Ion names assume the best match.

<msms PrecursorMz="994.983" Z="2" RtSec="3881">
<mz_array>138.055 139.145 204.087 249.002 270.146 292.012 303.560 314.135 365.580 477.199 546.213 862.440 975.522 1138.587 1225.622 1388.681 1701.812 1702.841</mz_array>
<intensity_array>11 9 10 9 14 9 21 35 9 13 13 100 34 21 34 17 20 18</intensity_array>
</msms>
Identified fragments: 270.146 = b3-H2O | 314.135 = int. PTD | 477.199 = int. PTDY | 862.440 = y7 | 975.522 = y8 | 1138.587 = y9 | 1225.622 = y10 | 1388.681 = y11 | 1701.812 = y14
What it could be:
1. TSVPTDYSYLPENSFIR - 0.90
Mods: none | Monoisotopic mass: 1987.9527 Da | Explained intensity: 72% | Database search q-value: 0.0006 | Neutral mass: 1987.951 Da | Residues the ladder does not order: T1-V3, P4-D6, P11-R17

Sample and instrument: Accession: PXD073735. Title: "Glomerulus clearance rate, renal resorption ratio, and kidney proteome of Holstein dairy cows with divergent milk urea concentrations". The biological material was derived from Bos taurus. Protease for the digest: trypsin. Instrument for these spectra: Q Exactive HF.